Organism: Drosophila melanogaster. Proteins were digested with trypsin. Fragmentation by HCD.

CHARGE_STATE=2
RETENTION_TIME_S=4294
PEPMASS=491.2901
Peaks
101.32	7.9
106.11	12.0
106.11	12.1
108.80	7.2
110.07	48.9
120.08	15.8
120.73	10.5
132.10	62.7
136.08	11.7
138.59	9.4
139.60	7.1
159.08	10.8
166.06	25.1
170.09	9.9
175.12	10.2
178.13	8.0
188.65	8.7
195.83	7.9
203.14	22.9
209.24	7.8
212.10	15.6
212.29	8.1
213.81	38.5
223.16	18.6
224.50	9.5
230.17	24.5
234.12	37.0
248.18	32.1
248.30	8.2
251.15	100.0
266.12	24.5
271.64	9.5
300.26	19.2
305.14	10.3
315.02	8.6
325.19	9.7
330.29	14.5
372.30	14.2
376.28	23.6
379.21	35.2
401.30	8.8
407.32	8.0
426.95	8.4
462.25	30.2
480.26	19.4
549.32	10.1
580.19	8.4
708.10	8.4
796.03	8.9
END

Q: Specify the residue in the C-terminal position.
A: Leucine or isoleucine [L/I].

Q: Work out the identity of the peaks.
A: b2 at 251.15 | y1 at 132.10 | Imm-H at 110.07 | b3 at 379.21 | b4-H2O at 462.25 | y2 at 203.14 | b4 at 480.26 | a2 at 223.16

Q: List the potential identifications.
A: LHQTLVSAL
Estimated probability: 0.98

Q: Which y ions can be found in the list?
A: y1 and y2.

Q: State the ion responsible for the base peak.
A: The m/z 251.15 peak is b2, meaning the first 2 residues (LH), charge 1+.

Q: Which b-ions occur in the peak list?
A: b2, b3 and b4.